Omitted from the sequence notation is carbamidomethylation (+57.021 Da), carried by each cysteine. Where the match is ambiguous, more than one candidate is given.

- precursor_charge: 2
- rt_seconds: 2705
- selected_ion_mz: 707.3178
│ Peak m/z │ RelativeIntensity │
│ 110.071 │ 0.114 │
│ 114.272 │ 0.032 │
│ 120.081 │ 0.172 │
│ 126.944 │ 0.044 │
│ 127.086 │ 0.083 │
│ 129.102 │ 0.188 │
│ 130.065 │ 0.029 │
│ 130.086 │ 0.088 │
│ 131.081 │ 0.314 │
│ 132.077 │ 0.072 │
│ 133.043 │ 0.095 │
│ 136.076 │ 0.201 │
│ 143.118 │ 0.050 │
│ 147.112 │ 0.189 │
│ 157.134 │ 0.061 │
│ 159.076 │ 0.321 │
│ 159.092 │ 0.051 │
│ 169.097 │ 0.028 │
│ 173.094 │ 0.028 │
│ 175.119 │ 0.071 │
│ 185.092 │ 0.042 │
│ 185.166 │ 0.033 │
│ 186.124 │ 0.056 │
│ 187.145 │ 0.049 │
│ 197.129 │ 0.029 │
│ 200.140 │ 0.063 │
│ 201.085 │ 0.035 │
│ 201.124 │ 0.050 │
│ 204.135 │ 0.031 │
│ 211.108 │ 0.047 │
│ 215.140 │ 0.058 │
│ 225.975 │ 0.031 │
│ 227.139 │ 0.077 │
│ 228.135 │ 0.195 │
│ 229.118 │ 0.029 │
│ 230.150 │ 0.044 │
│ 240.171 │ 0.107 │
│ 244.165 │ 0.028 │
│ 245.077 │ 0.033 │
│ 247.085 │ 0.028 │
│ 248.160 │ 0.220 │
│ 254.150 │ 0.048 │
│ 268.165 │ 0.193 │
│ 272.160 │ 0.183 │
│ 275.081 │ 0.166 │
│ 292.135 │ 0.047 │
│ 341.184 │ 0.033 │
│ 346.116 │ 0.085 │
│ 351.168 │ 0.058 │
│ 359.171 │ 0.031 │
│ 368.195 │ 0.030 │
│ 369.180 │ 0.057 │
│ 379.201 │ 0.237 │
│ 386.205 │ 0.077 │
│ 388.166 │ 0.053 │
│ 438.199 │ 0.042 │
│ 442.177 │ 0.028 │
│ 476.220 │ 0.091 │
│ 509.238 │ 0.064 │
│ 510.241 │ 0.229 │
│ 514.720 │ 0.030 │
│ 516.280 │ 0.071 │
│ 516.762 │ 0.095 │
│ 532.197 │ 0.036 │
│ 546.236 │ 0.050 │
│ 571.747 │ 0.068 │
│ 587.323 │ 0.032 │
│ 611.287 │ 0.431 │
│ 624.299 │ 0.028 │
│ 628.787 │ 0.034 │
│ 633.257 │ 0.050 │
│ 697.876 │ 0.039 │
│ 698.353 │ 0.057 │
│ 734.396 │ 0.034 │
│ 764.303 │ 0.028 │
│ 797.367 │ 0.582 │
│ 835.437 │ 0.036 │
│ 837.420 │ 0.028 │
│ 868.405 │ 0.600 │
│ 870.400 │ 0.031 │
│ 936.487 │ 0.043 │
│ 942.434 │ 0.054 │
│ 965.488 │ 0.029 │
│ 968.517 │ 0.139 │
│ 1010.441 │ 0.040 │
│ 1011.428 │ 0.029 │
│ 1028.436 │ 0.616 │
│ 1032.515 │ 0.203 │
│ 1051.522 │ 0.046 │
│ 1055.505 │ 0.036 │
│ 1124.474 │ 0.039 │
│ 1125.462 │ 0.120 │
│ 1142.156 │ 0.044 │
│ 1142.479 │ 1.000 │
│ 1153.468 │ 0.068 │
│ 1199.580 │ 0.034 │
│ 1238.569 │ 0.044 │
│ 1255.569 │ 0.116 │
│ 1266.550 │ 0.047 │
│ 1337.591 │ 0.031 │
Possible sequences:
1) SAINCAWTMMTK (very strong, 99%)
Calculated monoisotopic mass: 1412.6251 Da
Mass error: -2.8 ppm
Explained intensity: 64%
Measured neutral mass: 1412.621 Da
Order not fixed by the main ion series: S1-A2
Ion assignments: 147.112 (y1), 248.160 (y2), 379.201 (y3), 510.241 (y4), 611.287 (y5), 797.367 (y6), 868.405 (y7), 1028.436 (y8), 514.720 (y8^2+), 1142.479 (y9), 571.747 (y9^2+), 1255.569 (y10), 159.076 (b2), 272.160 (b3), 386.205 (b4), 546.236 (b5), 129.102 (y1-H2O), 130.086 (y1-NH3), 230.150 (y2-H2O), 1124.474 (y9-H2O), 1125.462 (y9-NH3), 254.150 (b3-H2O), 368.195 (b4-H2O), 369.180 (b4-NH3), 131.081 (a2), 244.165 (a3), 200.140 (int IN-CO), 228.135 (int IN), 247.085 (int NC-CO), 275.081 (int NC), 346.116 (int NCA), 359.171 (int AWT), 388.166 (int INC), 532.197 (int NCAW), 133.043 (C(cam) immonium), 159.092 (W immonium)

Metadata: Sample organism: Scophthalmus maximus. Sample details: material: liver lipid droplets; time: 48 hours post-injection; treatment: PBS injection (control). Enzyme: trypsin. Data were collected with HCD fragmentation on Q Exactive HF.